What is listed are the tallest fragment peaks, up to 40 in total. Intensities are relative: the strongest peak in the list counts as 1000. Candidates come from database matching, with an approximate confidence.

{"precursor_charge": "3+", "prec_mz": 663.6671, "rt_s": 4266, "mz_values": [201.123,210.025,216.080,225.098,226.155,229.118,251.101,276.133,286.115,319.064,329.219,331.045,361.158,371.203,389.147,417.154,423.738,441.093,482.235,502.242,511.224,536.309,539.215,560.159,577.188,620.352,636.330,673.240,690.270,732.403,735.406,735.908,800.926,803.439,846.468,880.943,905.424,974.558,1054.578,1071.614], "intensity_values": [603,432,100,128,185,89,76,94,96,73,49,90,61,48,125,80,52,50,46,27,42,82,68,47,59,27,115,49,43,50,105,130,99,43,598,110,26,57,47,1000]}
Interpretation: DLC[Carbamidomethyl]MGNNIPKPLSTATTR (90%)
Modifications: carbamidomethylation on C3
Matched intensity: 68%
Organism: Salmo salar
Precursor neutral mass: 1987.979 Da
Order taken from the database: D1-L2, G5-I8, P11-L12, S13-R18
Annotated peaks: y6 at 636.330, y8 at 846.468, y8 2+ at 423.738, y9 at 974.558, y10 at 1071.614, y10 2+ at 536.309, y14 2+ at 735.406, y15 2+ at 800.926, y16 2+ at 880.943, b2 at 229.118, b3 at 389.147, y10-NH3 at 1054.578, b6-H2O at 673.240, a2 at 201.123, PK internal at 226.155, GNN internal at 286.115, MGNN internal at 417.154, y14 2+ isotope at 735.908

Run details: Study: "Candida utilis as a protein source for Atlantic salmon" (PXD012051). Organism: Salmo salar. Sample conditions: material: blood plasma. The peptides result from digestion with trypsin. Data acquired on Q Exactive.